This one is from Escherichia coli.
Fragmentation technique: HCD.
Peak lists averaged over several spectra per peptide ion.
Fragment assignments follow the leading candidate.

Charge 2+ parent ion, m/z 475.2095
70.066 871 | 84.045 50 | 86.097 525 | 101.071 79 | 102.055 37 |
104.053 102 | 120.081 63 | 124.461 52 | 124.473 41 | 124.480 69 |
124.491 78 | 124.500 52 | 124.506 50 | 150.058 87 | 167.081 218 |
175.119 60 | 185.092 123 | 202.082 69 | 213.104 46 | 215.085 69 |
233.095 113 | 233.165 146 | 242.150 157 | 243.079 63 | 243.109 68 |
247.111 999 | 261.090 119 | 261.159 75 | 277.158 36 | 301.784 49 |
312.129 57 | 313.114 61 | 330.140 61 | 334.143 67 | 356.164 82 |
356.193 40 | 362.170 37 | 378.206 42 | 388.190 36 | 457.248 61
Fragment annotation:
150.058,y1
247.111,y2
334.143,y3
261.090,b2
243.079,b2-H2O
356.164,b3-H2O
102.055,a1
233.095,a2
167.081,internal-SP-H2O
185.092,internal-SP
202.082,internal-NS
242.150,internal-LQ
243.109,internal-QN
312.129,internal-QNS-H2O
330.140,internal-QNS
356.193,internal-LQN
70.066,Imm-P
84.045,Imm-E-H2O
86.097,Imm-L/I
101.071,Imm-Q
104.053,Imm-M
Hits:
  EMLQNSPM, probability 99%
Mods: none; Formula: C38H64N10O14S2